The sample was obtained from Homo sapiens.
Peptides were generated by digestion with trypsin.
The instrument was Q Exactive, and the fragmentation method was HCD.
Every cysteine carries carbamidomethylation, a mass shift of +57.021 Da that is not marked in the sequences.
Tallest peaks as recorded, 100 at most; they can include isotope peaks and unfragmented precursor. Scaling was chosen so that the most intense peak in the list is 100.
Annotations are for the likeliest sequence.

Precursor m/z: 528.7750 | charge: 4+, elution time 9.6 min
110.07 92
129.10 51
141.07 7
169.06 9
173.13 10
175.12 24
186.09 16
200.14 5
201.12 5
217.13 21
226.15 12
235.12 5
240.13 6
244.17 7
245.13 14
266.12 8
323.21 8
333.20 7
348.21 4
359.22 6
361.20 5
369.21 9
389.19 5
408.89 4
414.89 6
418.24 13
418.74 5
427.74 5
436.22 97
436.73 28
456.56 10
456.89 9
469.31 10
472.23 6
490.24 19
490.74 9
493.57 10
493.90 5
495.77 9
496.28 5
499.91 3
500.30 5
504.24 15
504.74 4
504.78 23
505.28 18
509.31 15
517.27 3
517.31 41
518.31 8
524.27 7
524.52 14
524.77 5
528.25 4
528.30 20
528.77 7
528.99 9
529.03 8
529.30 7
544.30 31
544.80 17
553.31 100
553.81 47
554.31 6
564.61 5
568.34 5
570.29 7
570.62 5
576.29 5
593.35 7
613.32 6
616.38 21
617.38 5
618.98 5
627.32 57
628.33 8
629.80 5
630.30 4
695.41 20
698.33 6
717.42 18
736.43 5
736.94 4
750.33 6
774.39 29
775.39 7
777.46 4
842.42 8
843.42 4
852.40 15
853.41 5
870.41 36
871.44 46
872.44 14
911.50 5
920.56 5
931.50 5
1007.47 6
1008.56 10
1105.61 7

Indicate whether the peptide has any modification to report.
Negative.

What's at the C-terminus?
Arginine, R.

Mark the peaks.
110.07 = immonium H, 173.13 = internal-SI-CO, 175.12 = y1, 201.12 = internal-SI, 235.12 = internal-HP, 240.13 = b3-H2O, 359.22 = y6++, 369.21 = y10+++, 389.19 = internal-HPPG, 414.89 = y11+++, 418.24 = y3, 427.74 = y7++, 490.24 = internal-PPGHT, 495.77 = y9-H2O++, 496.28 = y9-H2O++ isotope, 504.24 = b9++, 504.74 = b9++ isotope, 504.78 = y9++, 505.28 = y9++ isotope, 517.31 = y4, 518.31 = y4 isotope, 524.27 = parent-H2O++++, 524.52 = parent-NH3++++, 524.77 = parent-NH3++++ isotope, 528.77 = parent++++, 529.03 = parent++++ isotope, 544.30 = y10-H2O++, 544.80 = y10-H2O++ isotope, 553.31 = y10++, 553.81 = y10++ isotope, 554.31 = y10++ 2nd isotope, 576.29 = y15+++, 616.38 = y5, 617.38 = y5 isotope, 618.98 = y16+++, 629.80 = b12++, 630.30 = b12++ isotope, 698.33 = b13++, 717.42 = y6, 842.42 = a8, 852.40 = b8-H2O, 853.41 = b8-H2O isotope, 870.41 = b8, 911.50 = y8, 1007.47 = b9, 1008.56 = y9, 1105.61 = y10

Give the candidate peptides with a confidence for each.
GSIKEMSHHPPGHTVVKDR (firm)

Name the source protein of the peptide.
Sarcoplasmic reticulum histidine-rich calcium-binding protein (HRC, P23327), residues 456 to 474.

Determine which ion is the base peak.
m/z 553.31 = y10++; the last 10 residues (PPGHTVVKDR), charge 2+.

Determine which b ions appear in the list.
b8, b9, b12 and b13.